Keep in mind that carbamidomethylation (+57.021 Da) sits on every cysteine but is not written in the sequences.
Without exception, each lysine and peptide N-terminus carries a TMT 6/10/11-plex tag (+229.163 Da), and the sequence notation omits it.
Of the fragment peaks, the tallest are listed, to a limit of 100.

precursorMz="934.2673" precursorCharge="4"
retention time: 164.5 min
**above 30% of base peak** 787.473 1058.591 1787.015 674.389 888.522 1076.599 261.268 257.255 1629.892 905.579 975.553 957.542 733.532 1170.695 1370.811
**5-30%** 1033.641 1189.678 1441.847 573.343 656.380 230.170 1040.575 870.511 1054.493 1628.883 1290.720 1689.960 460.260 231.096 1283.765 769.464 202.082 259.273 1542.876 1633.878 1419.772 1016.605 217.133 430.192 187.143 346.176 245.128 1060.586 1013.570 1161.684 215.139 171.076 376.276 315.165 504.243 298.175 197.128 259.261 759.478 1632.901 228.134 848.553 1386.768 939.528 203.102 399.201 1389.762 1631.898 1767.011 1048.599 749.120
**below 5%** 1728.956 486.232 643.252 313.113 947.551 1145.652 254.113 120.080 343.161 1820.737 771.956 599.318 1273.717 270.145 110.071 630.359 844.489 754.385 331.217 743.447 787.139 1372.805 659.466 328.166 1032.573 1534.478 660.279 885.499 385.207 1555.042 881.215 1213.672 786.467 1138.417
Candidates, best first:
  TELTLTSTITESNLDVPFTASLHQGDKK, 99%
Mods: only the fixed ones
Formula: C156[13C]12H276N37[15N]3O54
Calculated mass: 3733.0394 Da
Precursor error: +0.2 ppm
Matched intensity: 72%
Bond coverage: 22 of 27
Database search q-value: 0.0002
Measured neutral mass: 3733.040 Da
Marked peaks: 110.071 Imm-H; 120.080 Imm-F; 187.143 int. LT-CO; 197.128 int. VP; 202.082 int. SN; 203.102 int. TE-CO; 215.139 int. LT; 217.133 int. PF-CO; 228.134 int. NL; 230.170 cleaved tag; 231.096 int. TE; 245.128 int. PF; 315.165 int. SNL; 328.166 int. PFT-H2O; 331.217 b1+; 343.161 int. NLD; 346.176 int. PFT; 376.276 y1+; 430.192 int. SNLD; 460.260 b2+; 504.243 int. PFTAS; 573.343 b3+; 656.380 b4-H2O+; 674.389 b4+; 733.532 y2+; 759.478 a5+; 769.464 b5-H2O+; 771.956 y10++; 787.473 b5+; 848.553 y3+; 870.511 b6-H2O+; 885.499 y12-NH3++; 888.522 b6+; 905.579 y4+; 957.542 b7-H2O+; 975.553 b7+; 1016.605 y5-NH3+; 1033.641 y5+; 1048.599 y15-H2O++; 1058.591 b8-H2O+; 1076.599 b8+; 1161.684 a9+; 1170.695 y6+; 1189.678 b9+; 1290.720 b10+; 1370.811 y8+; 1419.772 b11+; 1441.847 y9+; 1628.883 y26-H2O++; 1689.960 y11+; 1787.015 y12+

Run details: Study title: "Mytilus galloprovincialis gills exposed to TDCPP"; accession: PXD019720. Organism of origin: Mytilus galloprovincialis. Conditions of this sample: run type: fraction series; material: gills; mixed conditions: control, solvent control (acetone) and TDCPP 10 µg/L at 7 and 28 days; extract: high pH reversed-phase peptide fraction; fraction: fraction 7. The proteins had been digested by trypsin. Mass spectrometer used: LTQ Orbitrap Elite.